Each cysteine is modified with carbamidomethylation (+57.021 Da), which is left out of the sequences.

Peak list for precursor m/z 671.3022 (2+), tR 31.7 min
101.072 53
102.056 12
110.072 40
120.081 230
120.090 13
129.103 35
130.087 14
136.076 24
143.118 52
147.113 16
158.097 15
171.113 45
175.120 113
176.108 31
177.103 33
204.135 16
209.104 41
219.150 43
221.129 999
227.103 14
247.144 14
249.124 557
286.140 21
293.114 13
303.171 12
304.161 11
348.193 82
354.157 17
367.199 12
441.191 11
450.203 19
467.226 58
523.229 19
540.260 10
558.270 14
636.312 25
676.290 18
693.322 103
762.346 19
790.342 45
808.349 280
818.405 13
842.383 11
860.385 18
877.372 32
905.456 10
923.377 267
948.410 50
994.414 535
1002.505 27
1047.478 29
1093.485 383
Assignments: y1 +R (175.120), y2 +E (304.161), y3 +Y (467.226), y5 +PE (693.322), y6 +S[Formyl] (808.349), y7 +D (923.377), y8 +A (994.414), y9 +V (1093.485), b2 +TF (249.124), b3 +V (348.193), y3-17 (450.203), y5-17 (676.290), y6-18 (790.342), a2 (221.129), internal-VA-28 (143.118), internal-VA (171.113), internal-FV-28 (219.150), internal-PE (227.103), internal-FV (247.144), internal-VAD (286.140), internal-EY (293.114), immonium E (102.056), immonium F (120.081), immonium Y (136.076)
Interpretation: TFVADS[Formyl]PEYER
ID confidence: fairly confident
Molecular formula: C59H84N14O22; Monoisotopic mass: 1340.5885 Da; Precursor mass error: +1.0 ppm; Bond coverage: 8 of 10; Species: Gibberella zeae; Measured neutral mass: 1340.590 Da; Order not shown by the fragments: T1-F2, P7-E8

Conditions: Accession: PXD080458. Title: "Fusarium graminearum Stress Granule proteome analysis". The sample was prepared from Fusarium graminearum. The sample: extract: stress granule-enriched fraction. Peptides were produced with trypsin as the protease. Recorded on Q Exactive.